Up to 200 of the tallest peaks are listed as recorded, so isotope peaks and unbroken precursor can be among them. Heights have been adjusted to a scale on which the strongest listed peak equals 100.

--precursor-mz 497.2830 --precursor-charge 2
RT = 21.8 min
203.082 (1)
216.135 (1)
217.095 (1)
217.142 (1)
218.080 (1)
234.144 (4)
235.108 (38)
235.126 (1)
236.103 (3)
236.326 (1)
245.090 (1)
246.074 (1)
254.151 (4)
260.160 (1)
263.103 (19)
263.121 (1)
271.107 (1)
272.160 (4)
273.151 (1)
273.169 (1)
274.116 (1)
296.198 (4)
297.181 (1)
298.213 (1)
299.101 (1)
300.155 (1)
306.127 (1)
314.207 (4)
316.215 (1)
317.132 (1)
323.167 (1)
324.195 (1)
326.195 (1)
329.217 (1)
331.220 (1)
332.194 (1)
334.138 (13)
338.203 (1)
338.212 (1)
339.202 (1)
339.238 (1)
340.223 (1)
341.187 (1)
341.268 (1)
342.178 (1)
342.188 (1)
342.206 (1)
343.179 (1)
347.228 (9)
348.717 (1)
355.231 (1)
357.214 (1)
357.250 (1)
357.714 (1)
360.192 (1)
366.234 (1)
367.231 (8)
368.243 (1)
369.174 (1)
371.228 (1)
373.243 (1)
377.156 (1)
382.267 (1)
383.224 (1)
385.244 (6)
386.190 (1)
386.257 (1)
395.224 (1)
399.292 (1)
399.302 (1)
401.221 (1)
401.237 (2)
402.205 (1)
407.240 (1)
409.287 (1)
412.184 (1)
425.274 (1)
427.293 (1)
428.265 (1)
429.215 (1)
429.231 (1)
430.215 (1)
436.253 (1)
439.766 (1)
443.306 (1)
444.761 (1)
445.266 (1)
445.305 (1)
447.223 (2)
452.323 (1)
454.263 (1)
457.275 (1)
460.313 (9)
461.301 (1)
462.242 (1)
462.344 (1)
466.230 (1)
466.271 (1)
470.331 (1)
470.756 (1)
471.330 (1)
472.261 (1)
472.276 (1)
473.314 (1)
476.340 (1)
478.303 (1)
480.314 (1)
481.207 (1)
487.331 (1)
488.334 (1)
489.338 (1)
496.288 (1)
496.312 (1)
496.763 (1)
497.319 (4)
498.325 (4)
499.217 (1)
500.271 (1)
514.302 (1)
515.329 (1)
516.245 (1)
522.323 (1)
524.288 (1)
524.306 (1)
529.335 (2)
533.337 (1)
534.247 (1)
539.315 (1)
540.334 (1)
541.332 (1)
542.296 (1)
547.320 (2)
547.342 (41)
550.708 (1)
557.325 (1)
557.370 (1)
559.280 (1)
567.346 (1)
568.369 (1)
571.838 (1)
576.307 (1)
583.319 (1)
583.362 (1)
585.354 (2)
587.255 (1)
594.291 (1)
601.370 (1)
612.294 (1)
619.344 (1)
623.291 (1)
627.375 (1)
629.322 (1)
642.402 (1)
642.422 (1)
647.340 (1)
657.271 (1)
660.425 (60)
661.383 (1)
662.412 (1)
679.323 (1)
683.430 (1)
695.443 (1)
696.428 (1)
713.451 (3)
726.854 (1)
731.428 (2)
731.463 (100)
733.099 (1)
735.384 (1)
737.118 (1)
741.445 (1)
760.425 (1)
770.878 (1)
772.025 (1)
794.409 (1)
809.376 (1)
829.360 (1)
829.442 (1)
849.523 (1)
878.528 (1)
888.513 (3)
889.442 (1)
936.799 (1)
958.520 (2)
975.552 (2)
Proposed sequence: DFALSLLSK
Assignment confidence: 0.99
Runners-up: nothing close
Monoisotopic mass: 992.5542 Da | Matched intensity: 77% | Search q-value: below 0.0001 | Species: Akkermansia muciniphila | Precursor neutral mass: 992.551 Da | Residues the ladder does not order: S8-K9
Assigned peaks: y2-H2O = 216.135, y2 = 234.144, a2 = 235.108, b2-H2O = 245.090, int ALS-H2O = 254.151, b2 = 263.103, int ALS = 272.160, int LSL-H2O = 296.198, int LSL = 314.207, y3-H2O = 329.217, int FAL = 332.194, b3 = 334.138, y3 = 347.228, y7²⁺ = 366.234, int ALSL = 385.244, int SLLS = 401.237, int LSLL = 427.293, b4-H2O = 429.215, y8²⁺ = 439.766, b4 = 447.223, y4 = 460.313, b5-H2O = 516.245, y5-H2O = 529.335, b5 = 534.247, y5 = 547.342, a6 = 619.344, b6-H2O = 629.322, y6-H2O = 642.422, b6 = 647.340, y6 = 660.425, y7-H2O = 713.451, y7 = 731.463, b7 = 760.425, b8-H2O = 829.442, y8 = 878.528

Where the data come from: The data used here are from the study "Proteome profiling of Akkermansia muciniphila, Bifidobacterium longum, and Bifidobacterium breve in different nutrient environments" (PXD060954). The sample originates from Akkermansia muciniphila ATCC BAA-835. The sample: strain: ATCC BAA-835; treatment: monoculture; medium: BHI base medium; material: cell pellet; time: 24 h. Proteins were proteolysed with trypsin. The experiment used timsTOF Pro as its mass spectrometer.